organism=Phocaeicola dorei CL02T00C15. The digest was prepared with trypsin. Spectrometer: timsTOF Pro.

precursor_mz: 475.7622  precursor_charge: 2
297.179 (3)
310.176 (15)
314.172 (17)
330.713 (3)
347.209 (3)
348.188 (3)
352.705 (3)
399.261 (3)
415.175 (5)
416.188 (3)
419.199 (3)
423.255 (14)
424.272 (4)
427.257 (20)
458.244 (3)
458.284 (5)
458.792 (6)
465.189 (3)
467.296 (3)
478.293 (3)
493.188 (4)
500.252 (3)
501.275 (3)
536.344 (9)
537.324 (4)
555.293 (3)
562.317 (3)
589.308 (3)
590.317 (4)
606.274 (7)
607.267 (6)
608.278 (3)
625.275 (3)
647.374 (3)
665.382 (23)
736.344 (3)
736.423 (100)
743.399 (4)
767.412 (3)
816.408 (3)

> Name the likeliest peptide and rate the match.
DVAEILYK 99%

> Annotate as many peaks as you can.
y6 = 736.423, y5 = 665.382, int. AEIL = 427.257, int. AEI = 314.172, y2 = 310.176, y3 = 423.255, y4 = 536.344, b4 = 415.175, y5-18 = 647.374

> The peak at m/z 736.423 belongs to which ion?
m/z 736.423 corresponds to y6, i.e. the last 6 residues (AEILYK), charge 1+.

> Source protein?
Sirohydrochlorin cobaltochelatase (QNN11_13205, A0AA95HPW0), residues 172 to 179 (shared; other genes: 4).